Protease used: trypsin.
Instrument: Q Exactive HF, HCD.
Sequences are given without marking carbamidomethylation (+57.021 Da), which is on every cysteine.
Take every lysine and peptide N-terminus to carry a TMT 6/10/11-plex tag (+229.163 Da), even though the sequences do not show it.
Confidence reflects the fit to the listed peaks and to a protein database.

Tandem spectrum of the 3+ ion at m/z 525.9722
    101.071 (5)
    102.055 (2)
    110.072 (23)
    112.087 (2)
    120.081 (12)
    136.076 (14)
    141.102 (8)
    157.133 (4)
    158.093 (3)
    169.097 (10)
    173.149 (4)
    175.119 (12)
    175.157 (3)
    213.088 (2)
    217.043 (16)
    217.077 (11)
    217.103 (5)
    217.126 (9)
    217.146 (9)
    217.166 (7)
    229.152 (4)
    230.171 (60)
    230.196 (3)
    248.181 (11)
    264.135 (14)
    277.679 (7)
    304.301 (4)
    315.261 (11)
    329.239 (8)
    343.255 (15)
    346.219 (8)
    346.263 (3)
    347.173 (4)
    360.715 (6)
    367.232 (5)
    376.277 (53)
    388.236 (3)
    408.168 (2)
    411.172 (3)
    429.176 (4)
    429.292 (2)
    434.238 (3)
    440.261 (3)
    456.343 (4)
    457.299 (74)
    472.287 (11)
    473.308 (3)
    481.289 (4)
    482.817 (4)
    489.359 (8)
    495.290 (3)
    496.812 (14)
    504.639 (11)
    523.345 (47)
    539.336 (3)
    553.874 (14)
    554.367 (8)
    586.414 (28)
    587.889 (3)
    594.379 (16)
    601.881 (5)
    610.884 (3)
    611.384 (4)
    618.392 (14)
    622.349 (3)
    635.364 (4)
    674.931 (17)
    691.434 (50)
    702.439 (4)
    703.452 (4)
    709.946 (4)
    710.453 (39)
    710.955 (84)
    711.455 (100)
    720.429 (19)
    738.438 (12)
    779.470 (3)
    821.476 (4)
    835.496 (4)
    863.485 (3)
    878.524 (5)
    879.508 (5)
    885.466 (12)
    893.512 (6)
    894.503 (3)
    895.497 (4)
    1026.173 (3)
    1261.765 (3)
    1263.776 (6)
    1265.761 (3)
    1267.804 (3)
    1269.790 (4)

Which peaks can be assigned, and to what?
  101.071 imm Q
  120.081 imm F
  230.171 whole tag
  329.239 b1
  346.219 y4^2
  376.277 y1
  457.299 b2
  504.639 precursor-64^3
  523.345 y2
  594.379 y3
  691.434 y4
  720.429 b5-18
  738.438 b5
  821.476 b6-64
  885.466 b6

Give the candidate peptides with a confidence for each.
#1 VQPPSM[Oxidation]PAFK (0.99)

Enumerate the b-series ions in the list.
b1, b2, b5 and b6.

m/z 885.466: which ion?
The ion observed at m/z 885.466 is b6. It represents the first 6 residues (VQPPSM), charge 1+.

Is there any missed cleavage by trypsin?
No missed cleavages.

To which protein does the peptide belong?
Agrin (Agrn, P25304), residues 1260 to 1269.